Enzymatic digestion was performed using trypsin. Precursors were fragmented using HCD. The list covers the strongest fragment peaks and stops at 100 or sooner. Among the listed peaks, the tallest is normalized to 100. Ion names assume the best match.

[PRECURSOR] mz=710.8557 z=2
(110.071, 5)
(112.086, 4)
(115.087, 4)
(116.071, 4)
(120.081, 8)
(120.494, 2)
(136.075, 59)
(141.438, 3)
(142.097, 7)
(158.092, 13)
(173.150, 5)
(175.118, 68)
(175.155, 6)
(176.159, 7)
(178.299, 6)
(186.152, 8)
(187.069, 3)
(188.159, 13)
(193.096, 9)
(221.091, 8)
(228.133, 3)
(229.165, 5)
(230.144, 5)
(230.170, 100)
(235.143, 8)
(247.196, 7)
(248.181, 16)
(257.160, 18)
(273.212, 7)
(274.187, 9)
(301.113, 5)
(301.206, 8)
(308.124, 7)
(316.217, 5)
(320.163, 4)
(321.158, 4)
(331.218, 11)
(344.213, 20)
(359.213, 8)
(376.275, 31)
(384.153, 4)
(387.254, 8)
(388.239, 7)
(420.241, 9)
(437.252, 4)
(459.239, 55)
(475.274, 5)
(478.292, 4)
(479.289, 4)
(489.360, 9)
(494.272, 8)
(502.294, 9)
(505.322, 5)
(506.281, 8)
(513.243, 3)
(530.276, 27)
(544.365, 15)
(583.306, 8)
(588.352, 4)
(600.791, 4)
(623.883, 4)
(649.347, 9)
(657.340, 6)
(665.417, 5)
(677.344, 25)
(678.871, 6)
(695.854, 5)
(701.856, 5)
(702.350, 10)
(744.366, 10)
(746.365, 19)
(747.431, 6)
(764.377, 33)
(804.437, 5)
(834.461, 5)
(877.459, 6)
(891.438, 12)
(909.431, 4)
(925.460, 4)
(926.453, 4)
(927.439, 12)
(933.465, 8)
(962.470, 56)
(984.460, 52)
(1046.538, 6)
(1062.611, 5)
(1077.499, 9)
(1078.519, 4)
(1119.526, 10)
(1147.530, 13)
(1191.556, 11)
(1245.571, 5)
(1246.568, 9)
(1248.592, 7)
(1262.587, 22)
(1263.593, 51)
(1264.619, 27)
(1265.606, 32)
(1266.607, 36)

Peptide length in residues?
10 residues in total.

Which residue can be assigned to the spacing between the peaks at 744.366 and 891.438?
Here the gap is 147.072, a match for phenylalanine (F) with its residue mass of 147.068.

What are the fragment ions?
175.118 is y1+; 274.187 is y2+; 437.252 is y3+; 494.272 is y4+; 657.340 is y5+; 744.366 is y6+; 891.438 is y7+; 962.470 is y8+; 1077.499 is y9+; 344.213 is b1+; 459.239 is b2+; 530.276 is b3+; 677.344 is b4+; 764.377 is b5+; 927.439 is b6+; 984.460 is b7+; 1147.530 is b8+; 158.092 is y1-NH3+; 257.160 is y2-NH3+; 746.365 is b5-H2O+; 909.431 is b6-H2O+; 316.217 is a1+; 649.347 is a4+; 1119.526 is a8+; 701.856 is p-H2O++; 187.069 is DA internal; 193.096 is YG-CO internal; 221.091 is YG internal; 308.124 is SYG internal; 384.153 is YGY internal; 112.086 is R-NH3 immonium; 120.081 is F immonium; 136.075 is Y immonium; 230.170 is whole tag

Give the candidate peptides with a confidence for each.
[+229.1629]-NDAFSYGYVR
Conf.: near certain, 99%

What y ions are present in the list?
y1, y2, y3, y4, y5, y6, y7, y8 and y9.

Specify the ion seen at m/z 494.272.
The ion at m/z 494.272 is y4+, corresponding to the last 4 residues (GYVR), charge 1+.